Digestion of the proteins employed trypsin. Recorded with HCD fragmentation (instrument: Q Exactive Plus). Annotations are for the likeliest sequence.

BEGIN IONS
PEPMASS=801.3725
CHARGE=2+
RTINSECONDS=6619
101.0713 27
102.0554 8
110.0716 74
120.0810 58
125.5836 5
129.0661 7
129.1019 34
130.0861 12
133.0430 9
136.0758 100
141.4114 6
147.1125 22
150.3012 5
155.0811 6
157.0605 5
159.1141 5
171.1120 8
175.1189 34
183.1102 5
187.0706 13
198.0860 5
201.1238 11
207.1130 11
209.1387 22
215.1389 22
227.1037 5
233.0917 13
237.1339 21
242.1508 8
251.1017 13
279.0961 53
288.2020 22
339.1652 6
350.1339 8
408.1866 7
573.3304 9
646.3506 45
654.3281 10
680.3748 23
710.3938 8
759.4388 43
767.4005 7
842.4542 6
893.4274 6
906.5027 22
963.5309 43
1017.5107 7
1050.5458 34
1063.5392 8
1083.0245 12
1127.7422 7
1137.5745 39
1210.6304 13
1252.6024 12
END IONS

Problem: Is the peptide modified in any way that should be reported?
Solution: Modifications to report: none.

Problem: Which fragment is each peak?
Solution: {"immonium E": 102.0554, "immonium F": 120.0810, "immonium Y": 136.0758, "y1": 175.1189, "internal-DA": 187.0706, "internal-IS": 201.1238, "a2": 251.1017, "b2": 279.0961, "y2": 288.2020, "b3": 350.1339, "y6": 646.3506, "y7": 759.4388, "y8": 906.5027, "y9": 963.5309, "y10": 1050.5458, "y11": 1137.5745, "y12": 1252.6024}

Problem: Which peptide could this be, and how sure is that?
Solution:
  YDADSSGFISAAELR [confident]

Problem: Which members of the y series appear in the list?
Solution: y1, y2, y6, y7, y8, y9, y10, y11 and y12.